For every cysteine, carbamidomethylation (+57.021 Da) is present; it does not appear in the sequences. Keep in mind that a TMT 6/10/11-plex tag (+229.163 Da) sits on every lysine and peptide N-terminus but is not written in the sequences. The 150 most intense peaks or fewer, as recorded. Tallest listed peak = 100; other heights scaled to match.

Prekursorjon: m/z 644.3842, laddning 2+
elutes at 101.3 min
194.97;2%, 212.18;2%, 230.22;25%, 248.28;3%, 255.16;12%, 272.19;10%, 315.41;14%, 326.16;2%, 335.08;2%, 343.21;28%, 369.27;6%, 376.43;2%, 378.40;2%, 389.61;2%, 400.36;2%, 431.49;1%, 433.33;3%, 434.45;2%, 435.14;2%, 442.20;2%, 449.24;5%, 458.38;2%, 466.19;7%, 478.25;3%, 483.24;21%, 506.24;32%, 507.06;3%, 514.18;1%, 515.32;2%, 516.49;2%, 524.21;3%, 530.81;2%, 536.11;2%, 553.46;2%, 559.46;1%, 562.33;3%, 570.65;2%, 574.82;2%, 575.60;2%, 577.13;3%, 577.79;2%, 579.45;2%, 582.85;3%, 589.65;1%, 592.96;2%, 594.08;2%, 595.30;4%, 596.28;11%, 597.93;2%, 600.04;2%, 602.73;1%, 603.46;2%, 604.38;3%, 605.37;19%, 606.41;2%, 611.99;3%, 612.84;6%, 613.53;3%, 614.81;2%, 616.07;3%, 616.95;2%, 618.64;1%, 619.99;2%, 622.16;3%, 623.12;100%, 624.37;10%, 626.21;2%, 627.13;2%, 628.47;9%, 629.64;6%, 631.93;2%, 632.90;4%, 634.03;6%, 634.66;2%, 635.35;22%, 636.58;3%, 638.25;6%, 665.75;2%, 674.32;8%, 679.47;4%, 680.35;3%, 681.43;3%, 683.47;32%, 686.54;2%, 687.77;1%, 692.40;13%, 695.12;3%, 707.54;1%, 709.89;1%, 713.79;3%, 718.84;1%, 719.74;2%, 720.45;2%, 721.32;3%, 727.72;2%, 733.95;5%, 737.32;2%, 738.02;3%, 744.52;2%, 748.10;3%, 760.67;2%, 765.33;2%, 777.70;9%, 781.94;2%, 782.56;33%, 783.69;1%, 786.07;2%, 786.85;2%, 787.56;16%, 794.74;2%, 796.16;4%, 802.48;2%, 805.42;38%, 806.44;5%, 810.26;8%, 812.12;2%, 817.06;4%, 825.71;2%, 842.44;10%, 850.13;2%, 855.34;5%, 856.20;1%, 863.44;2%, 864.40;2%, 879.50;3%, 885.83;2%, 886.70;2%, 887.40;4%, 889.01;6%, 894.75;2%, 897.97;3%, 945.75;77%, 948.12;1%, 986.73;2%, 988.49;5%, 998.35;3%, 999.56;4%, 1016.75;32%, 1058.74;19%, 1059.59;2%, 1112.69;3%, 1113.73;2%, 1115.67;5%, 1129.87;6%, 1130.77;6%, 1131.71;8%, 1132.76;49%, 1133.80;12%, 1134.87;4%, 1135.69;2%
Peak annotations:
ion	m/z
y2-NH3+	255.16
y2+	272.19
a1+	315.41
b1+	343.21
y4-NH3+	466.19
a2+	478.25
y4+	483.24
b2+	506.24
b2+ iso1	507.06
y5+	596.28
b3+	605.37
b3+ iso1	606.41
prec-H2O++	635.35
b4-H2O+	674.32
y6+	683.47
b4+	692.40
y7+	782.56
y7+ iso1	783.69
b5-H2O+	787.56
b5+	805.42
b5+ iso1	806.44
y8+	945.75
b7-NH3+	999.56
b7+	1016.75
Plausible peptides:
1. LYVSLPNPR - 99%
Precursor mass error: -0.9 ppm; Matched intensity: 44%; Bond coverage: 6 of 8; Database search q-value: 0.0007; Observed mass: 1286.754 Da

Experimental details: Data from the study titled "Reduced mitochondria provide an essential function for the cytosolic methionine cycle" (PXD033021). The origin of the sample is Paratrimastix pyriformis. The study maps the subcellular proteome of the free-living anaerobic flagellate Paratrimastix pyriformis, which has reduced mitochondria, using LOPIT. Differential centrifugation fractions were TMT-labelled, pooled into one multiplex and split into high-pH reversed-phase fractions, to assign proteins to organelles including those of one-carbon folate metabolism. Experimental condition: material: cells; tmt channels: differential centrifugation subcellular fractions (LOPIT). Digestion of the proteins employed trypsin. Fragmentation was carried out by CID, with Orbitrap Fusion as the instrument. Expect fragment mass errors of up to 0.5 m/z.